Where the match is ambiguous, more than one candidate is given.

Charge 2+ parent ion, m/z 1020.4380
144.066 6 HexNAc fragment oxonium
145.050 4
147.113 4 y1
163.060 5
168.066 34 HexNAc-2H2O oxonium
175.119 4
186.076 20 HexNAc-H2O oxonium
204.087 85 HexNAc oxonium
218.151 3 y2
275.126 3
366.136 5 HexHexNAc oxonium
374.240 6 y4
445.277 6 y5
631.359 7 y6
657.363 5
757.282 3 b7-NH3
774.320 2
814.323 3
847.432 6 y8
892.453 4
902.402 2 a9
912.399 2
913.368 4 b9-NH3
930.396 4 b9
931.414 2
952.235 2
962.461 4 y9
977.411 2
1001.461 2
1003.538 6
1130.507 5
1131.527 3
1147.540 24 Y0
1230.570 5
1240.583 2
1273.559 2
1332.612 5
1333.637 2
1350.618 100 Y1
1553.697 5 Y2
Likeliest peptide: AN(+892.32)DSEWAGVAK (0.90)
Modified residues: an N-glycan of composition HexNAc2Hex3 on N2
Precursor error: +6.7 ppm
Cleavages seen: 7 of 10

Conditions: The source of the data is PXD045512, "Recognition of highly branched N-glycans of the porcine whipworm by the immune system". Sample: Trichuris suis. SDS-PAGE band excised, reduced, alkylated, in-gel trypsin digestion; nano-LC on Acclaim PepMap C18 (25 cm) with acetonitrile/formic acid gradient; Q Exactive HF Orbitrap, positive mode, top-10 HCD data-dependent acquisition. The sample was digested using trypsin.